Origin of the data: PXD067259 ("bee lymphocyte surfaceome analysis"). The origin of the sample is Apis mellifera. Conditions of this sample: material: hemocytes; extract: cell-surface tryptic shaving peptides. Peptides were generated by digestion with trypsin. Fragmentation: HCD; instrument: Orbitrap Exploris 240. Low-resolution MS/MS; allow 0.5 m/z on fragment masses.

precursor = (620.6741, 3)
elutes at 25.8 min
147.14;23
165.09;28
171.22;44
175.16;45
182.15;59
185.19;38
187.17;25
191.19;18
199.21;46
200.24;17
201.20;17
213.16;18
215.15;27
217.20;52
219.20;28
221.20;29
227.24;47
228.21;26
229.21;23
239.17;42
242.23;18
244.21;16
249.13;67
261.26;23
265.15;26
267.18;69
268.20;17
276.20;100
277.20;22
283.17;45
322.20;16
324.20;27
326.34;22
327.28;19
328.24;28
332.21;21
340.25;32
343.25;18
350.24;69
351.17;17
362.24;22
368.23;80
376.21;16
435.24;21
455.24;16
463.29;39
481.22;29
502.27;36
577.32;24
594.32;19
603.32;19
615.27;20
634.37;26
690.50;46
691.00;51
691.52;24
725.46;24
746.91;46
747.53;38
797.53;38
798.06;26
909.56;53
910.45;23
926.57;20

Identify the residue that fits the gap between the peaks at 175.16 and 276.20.
The observed gap, 101.04, agrees with the residue mass of threonine (T), 101.05.

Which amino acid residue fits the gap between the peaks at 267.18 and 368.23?
The gap is 101.05, which matches threonine (T), residue mass 101.05.

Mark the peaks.
y1 +R (175.16); y2 +T (276.20); y4 +PE (502.27); y8 (926.57); y10 2+ +VQ (577.32); y12 2+ +LL (690.50); y13 2+ +I (746.91); y14 2+ +T (797.53); b2 +(+42.01)-SH (267.18); b3 +T (368.23); b4 +I (481.22); b5 +L (594.32); b2-H2O (249.13); a2 (239.17); a3 (340.25)

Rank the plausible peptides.
(+42.01)-SHTILLVQPGNRPETR - very strong

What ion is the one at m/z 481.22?
The ion at m/z 481.22 is b4, corresponding to the first 4 residues (SHTI), charge 1+.

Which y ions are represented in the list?
y1, y2, y4, y8, y10, y12, y13 and y14.

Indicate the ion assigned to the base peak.
The m/z 276.20 peak is y2, meaning the last 2 residues (TR), charge 1+.